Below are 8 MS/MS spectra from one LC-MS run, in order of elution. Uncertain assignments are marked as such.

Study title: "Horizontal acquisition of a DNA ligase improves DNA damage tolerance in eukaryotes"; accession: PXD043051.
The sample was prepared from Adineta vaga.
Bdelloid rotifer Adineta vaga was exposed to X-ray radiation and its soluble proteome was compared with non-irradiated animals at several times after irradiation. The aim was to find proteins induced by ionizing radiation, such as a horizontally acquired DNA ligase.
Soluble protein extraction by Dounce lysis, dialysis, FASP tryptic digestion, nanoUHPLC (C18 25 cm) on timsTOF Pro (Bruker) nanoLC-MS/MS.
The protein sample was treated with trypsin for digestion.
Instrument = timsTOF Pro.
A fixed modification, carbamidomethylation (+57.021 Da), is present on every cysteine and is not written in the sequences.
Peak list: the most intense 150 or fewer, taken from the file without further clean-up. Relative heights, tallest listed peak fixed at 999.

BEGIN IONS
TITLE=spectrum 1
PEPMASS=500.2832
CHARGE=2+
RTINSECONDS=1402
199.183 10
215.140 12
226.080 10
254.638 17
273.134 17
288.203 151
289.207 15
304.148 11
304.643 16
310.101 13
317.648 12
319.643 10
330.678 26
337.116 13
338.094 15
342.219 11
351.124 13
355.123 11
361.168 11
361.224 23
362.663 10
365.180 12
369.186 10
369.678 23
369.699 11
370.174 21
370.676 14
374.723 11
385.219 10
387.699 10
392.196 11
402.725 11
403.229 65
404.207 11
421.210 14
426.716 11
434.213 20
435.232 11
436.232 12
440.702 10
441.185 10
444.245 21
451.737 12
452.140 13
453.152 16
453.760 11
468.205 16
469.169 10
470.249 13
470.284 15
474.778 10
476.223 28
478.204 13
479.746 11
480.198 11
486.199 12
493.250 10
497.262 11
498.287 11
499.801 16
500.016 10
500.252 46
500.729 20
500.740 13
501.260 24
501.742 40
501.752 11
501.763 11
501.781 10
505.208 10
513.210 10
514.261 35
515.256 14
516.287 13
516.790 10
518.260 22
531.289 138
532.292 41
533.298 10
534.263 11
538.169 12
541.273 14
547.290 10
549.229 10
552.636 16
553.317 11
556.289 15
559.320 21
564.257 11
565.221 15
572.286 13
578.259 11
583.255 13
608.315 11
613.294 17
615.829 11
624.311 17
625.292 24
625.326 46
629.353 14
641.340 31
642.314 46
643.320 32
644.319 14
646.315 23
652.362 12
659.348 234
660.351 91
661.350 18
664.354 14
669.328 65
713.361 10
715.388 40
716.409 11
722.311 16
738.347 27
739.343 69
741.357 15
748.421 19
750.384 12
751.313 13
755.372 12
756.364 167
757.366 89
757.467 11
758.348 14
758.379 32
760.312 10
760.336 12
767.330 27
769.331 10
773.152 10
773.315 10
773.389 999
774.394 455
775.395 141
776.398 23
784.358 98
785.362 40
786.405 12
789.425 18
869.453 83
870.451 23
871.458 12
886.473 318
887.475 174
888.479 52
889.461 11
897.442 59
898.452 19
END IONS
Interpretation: ILNQQDLR
Certainty: very strong
Close rivals: -
Neutral mass: 998.552 Da; Residues whose order the peaks leave open: L7-R8
Ion assignments: 288.203 (y(2)), 403.229 (y(3)), 531.289 (y(4)), 659.348 (y(5)), 773.389 (y(6)), 886.473 (y(7)), 385.219 (y(3)-H2O), 514.261 (y(4)-NH3), 641.340 (y(5)-H2O), 642.314 (y(5)-NH3), 755.372 (y(6)-H2O), 756.364 (y(6)-NH3), 869.453 (y(7)-NH3), 435.232 (y(7)-NH3 2+), 199.183 (a(2)), 289.207 (y(2) isotope), 532.292 (y(4) isotope), 533.298 (y(4) 2nd isotope), 643.320 (y(5)-NH3 isotope), 644.319 (y(5)-NH3 2nd isotope), 660.351 (y(5) isotope), 661.350 (y(5) 2nd isotope), 757.366 (y(6)-NH3 isotope), 774.394 (y(6) isotope), 775.395 (y(6) 2nd isotope), 776.398 (y(6) 3rd isotope), 870.451 (y(7)-NH3 isotope), 871.458 (y(7)-NH3 2nd isotope), 887.475 (y(7) isotope), 888.479 (y(7) 2nd isotope)

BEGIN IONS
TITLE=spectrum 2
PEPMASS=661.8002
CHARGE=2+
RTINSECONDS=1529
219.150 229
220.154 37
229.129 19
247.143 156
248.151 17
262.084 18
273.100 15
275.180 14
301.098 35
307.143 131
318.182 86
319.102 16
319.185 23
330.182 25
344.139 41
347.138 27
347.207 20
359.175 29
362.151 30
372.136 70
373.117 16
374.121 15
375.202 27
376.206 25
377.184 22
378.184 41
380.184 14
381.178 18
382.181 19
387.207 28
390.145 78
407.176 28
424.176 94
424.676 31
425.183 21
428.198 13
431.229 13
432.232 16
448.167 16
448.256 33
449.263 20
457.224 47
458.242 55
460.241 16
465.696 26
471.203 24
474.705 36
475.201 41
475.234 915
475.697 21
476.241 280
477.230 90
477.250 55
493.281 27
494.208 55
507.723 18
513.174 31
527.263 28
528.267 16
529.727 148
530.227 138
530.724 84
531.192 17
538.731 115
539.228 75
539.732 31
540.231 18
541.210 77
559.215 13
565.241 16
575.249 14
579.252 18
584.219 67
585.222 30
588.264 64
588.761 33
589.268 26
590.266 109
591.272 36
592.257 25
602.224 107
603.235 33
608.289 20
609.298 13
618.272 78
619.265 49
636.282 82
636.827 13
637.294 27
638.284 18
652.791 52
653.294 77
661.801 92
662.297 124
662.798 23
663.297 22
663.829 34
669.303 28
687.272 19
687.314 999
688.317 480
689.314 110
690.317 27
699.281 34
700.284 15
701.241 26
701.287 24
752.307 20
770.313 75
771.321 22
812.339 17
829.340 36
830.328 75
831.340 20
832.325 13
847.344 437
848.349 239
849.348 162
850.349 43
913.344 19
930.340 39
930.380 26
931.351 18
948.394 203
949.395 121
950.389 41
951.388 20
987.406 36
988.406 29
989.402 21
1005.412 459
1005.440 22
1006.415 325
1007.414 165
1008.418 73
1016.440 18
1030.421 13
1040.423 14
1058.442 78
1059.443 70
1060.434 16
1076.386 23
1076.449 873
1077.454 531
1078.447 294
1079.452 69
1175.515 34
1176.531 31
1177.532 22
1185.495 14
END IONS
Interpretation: no confident match
Neutral mass: 1321.586 Da

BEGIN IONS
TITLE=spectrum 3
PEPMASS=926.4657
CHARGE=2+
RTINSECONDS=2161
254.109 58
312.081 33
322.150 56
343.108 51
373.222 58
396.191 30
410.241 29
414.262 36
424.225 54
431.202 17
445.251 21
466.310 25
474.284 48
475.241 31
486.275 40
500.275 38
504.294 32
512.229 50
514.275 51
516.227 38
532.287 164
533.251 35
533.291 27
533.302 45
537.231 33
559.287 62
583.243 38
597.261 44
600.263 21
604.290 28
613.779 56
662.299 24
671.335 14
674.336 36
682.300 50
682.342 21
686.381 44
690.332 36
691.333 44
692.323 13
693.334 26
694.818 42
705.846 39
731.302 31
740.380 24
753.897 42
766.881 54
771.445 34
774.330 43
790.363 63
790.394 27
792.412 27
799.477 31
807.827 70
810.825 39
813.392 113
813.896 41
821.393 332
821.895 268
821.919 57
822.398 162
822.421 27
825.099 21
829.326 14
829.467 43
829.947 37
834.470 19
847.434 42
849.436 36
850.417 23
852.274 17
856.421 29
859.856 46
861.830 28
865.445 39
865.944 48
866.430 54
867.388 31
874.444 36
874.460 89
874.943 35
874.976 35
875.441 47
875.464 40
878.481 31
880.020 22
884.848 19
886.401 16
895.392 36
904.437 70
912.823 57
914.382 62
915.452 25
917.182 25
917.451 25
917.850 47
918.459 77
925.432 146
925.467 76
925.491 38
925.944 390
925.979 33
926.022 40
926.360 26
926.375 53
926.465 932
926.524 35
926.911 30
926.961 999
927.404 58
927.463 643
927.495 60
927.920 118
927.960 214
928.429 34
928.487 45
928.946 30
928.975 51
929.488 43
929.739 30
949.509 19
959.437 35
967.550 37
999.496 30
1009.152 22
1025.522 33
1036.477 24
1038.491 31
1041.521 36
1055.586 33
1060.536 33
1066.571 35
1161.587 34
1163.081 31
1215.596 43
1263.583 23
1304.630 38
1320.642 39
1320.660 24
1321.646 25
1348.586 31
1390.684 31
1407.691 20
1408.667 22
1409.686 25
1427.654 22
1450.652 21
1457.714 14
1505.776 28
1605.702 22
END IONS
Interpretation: no peptide assigned
Neutral mass: 1850.917 Da

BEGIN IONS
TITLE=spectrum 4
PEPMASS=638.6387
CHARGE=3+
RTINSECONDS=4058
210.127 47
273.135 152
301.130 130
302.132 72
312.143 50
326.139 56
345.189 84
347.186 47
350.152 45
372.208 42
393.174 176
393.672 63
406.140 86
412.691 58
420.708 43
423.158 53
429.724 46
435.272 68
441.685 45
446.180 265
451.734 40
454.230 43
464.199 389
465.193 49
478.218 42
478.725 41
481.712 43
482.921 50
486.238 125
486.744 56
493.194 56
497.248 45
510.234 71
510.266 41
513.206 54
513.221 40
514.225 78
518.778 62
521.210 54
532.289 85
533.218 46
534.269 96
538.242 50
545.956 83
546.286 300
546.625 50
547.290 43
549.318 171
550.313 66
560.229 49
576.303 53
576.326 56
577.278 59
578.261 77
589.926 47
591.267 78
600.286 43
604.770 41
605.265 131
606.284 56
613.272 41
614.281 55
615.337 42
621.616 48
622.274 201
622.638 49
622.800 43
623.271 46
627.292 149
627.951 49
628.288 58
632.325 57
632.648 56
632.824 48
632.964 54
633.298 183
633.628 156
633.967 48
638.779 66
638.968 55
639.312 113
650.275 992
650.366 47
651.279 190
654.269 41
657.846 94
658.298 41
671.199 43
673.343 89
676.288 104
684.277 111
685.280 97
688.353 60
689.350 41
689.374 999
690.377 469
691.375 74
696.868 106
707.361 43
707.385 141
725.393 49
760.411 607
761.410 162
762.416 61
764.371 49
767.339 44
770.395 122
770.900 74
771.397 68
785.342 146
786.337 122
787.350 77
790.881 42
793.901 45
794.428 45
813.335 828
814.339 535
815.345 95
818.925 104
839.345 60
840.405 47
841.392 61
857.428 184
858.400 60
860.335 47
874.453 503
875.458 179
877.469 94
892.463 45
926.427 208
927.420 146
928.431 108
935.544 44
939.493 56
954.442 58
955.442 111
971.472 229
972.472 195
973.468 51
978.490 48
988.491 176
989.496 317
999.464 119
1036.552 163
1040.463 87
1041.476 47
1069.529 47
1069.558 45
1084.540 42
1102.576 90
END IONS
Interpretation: none found
Neutral mass: 1912.894 Da

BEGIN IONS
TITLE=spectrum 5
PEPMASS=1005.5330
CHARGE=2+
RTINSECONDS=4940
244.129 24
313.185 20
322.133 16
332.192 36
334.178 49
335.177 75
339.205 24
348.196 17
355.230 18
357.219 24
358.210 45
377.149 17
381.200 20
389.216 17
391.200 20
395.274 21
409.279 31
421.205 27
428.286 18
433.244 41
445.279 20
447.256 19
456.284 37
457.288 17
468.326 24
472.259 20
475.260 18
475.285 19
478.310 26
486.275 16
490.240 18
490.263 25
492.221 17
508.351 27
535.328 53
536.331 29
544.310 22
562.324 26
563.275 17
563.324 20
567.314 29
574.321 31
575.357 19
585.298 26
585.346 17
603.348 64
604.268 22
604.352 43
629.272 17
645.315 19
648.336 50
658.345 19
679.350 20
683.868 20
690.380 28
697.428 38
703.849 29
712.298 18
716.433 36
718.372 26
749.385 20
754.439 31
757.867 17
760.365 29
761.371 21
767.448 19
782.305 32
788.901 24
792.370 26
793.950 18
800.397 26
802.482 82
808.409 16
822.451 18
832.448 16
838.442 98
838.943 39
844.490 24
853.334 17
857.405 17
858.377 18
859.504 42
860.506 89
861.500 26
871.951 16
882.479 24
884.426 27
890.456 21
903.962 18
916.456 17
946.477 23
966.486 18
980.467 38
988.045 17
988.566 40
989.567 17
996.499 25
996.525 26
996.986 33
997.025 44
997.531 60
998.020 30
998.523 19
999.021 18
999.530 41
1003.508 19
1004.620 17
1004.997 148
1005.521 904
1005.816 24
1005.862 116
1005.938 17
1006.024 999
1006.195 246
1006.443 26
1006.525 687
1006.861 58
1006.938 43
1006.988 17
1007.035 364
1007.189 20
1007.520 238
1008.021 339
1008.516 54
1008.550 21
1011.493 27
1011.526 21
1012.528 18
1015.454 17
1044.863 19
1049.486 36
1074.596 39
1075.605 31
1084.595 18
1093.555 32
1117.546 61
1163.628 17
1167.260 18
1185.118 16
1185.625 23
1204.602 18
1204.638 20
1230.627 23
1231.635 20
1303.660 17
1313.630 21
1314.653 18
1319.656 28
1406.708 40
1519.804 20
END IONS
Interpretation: DKLVQLGYLDFTVEDVR
Certainty: strong
Close rivals: -
Neutral mass: 2009.051 Da; Residues whose order the peaks leave open: D1-K2, Q5-L6, D10-F11, T12-E14, D15-R17
Ion assignments: 389.216 (y(3)), 718.372 (y(6)), 980.467 (y(8)), 1093.555 (y(9)), 1313.630 (y(11)), 244.129 (b(2)), 357.219 (b(3)), 456.284 (b(4)), 697.428 (b(6)), 754.439 (b(7)), 339.205 (b(3)-H2O), 567.314 (b(5)-NH3), 428.286 (a(4)), 996.525 (precursor-H2O 2+), 997.025 (precursor-NH3 2+), 457.288 (b(4) isotope), 997.531 (precursor-NH3 2+ isotope)

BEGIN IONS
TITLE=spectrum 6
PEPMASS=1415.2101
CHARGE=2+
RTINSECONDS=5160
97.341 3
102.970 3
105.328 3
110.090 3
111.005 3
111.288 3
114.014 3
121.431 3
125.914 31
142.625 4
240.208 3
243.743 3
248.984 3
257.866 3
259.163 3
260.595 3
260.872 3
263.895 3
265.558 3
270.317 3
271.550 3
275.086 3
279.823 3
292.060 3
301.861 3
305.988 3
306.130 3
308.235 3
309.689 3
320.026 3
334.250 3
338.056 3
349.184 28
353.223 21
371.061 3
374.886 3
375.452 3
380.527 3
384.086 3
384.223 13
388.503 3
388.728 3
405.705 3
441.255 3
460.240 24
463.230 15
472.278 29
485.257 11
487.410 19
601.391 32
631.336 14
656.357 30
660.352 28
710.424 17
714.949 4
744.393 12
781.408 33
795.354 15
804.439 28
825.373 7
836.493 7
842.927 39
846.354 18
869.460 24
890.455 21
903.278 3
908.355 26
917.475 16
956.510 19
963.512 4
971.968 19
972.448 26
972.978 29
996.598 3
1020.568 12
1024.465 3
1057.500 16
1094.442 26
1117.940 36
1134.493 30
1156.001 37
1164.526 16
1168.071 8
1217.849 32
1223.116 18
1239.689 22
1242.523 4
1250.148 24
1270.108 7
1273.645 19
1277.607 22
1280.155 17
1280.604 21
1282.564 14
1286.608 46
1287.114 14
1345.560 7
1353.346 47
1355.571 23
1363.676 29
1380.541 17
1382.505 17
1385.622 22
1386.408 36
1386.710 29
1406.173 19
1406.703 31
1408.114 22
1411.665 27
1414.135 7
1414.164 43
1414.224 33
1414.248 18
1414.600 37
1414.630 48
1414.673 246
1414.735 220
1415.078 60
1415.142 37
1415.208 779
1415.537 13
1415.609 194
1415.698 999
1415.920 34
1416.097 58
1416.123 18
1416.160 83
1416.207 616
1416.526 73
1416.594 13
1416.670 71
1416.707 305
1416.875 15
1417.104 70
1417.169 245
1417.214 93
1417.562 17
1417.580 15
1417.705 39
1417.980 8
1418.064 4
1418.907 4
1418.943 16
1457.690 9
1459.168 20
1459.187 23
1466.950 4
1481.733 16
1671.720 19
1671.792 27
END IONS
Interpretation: unknown
Neutral mass: 2828.406 Da

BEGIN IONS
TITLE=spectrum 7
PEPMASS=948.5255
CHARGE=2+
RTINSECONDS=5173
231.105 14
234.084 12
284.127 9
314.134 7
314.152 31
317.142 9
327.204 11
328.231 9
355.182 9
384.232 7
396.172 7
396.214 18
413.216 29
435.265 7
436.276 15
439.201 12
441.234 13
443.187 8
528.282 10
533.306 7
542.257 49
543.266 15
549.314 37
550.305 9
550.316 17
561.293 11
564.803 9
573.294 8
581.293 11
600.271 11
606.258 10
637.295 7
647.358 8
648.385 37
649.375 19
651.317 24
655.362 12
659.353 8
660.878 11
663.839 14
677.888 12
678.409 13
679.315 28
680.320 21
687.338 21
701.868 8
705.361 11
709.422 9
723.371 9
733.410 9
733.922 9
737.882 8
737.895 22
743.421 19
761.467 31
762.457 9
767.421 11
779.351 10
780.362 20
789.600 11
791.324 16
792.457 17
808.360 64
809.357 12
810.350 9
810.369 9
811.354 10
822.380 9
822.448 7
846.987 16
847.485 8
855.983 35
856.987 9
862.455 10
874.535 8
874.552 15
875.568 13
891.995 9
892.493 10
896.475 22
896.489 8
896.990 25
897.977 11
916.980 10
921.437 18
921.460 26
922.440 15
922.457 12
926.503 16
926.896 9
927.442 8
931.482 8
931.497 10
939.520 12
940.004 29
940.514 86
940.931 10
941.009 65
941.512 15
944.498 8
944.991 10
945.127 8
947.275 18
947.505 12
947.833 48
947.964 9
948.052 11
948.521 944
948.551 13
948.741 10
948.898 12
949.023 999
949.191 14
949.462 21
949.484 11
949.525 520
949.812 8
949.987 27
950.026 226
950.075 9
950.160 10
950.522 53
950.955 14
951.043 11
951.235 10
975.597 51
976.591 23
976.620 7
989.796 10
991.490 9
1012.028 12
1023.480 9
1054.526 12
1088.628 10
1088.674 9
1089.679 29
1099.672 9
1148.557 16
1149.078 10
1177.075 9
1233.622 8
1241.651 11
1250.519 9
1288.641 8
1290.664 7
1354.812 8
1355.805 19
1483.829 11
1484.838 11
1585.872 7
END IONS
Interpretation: unidentified
Neutral mass: 1895.036 Da

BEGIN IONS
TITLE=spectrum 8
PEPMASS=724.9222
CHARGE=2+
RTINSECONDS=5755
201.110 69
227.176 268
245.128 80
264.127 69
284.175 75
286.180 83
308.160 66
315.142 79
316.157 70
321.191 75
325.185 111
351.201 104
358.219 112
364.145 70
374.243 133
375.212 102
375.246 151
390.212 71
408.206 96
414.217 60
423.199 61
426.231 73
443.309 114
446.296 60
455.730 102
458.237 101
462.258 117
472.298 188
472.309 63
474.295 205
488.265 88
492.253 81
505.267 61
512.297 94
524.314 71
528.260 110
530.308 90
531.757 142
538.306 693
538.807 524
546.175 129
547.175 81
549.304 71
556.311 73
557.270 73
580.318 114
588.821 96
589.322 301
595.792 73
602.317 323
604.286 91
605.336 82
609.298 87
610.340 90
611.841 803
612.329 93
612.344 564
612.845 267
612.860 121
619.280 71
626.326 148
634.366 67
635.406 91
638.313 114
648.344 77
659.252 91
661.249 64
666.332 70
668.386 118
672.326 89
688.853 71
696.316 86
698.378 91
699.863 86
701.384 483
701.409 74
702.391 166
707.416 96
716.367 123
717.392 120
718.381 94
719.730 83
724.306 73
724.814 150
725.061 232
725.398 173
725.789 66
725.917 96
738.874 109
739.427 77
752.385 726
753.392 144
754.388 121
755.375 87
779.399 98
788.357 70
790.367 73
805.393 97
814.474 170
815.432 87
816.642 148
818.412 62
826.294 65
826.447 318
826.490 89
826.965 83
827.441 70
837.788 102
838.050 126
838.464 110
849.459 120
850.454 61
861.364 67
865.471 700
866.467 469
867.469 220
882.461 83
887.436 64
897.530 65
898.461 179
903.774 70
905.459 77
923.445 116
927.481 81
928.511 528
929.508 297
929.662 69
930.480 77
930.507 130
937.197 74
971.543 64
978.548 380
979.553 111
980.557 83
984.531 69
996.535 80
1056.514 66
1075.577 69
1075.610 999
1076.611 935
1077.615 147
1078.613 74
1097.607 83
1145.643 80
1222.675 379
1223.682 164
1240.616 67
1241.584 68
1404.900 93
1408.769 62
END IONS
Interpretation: LLFPILYDVIDK
Certainty: very strong
Close rivals: -
Neutral mass: 1447.830 Da; Residues whose order the peaks leave open: V9-K12
Ion assignments: 474.295 (y(4)), 589.322 (y(5)), 752.385 (y(6)), 865.471 (y(7)), 978.548 (y(8)), 1075.610 (y(9)), 538.306 (y(9) 2+), 1222.675 (y(10)), 611.841 (y(10) 2+), 668.386 (y(11) 2+), 227.176 (b(2)), 374.243 (b(3)), 505.267 (int ILYD), 602.317 (int PILYD), 538.807 (y(9) 2+ isotope), 612.344 (y(10) 2+ isotope), 612.845 (y(10) 2+ 2nd isotope), 753.392 (y(6) isotope), 754.388 (y(6) 2nd isotope), 866.467 (y(7) isotope), 867.469 (y(7) 2nd isotope), 979.553 (y(8) isotope), 980.557 (y(8) 2nd isotope), 1076.611 (y(9) isotope), 1077.615 (y(9) 2nd isotope), 1078.613 (y(9) 3rd isotope), 1223.682 (y(10) isotope)